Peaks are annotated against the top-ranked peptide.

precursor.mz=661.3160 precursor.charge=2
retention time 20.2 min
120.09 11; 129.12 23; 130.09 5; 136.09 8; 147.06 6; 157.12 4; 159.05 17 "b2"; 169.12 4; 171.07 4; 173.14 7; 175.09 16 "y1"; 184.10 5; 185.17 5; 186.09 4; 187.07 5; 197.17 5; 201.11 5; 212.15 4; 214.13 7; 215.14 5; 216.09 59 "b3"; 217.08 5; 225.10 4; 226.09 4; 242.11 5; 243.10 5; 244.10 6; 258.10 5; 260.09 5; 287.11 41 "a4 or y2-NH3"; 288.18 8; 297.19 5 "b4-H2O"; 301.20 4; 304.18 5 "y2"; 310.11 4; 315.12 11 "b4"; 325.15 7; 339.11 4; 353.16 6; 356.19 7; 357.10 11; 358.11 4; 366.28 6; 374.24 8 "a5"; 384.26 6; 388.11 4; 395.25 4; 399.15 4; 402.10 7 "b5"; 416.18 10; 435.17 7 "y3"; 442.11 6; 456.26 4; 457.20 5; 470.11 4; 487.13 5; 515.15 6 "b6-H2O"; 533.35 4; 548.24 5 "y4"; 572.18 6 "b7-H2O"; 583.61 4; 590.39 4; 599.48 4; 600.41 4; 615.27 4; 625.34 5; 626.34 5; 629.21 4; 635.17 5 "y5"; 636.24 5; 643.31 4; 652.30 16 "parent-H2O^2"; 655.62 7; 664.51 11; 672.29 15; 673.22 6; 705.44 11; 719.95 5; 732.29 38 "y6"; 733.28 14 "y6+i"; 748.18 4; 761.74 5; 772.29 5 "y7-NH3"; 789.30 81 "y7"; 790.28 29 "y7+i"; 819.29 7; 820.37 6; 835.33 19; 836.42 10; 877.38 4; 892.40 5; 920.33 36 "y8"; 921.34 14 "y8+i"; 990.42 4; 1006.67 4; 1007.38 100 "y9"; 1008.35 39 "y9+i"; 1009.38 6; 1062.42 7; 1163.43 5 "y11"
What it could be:
1. TGGVSMGPSLMER, 0.99
Chemical formula: C53H92N16O19S2; Intensity explained: 56%; Bonds covered: 11 of 12; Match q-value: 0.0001; From protein: FI21110p1 (Dmel\CG15747, Q9VYE3); Protein positions: 48-60; Species: Drosophila melanogaster; Observed mass: 1320.617 Da; Order taken from the database: T1-G2

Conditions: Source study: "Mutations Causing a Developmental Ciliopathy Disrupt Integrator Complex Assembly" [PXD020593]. The study's record names Drosophila melanogaster and Homo sapiens. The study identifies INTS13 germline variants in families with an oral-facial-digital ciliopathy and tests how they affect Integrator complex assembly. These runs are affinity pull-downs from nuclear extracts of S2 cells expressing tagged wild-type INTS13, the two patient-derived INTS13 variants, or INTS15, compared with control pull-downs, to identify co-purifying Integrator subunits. Peptides were generated by digestion with trypsin. Measurements were performed with Orbitrap Fusion as the instrument. Fragments were measured at unit resolution, so match them within 0.5 m/z.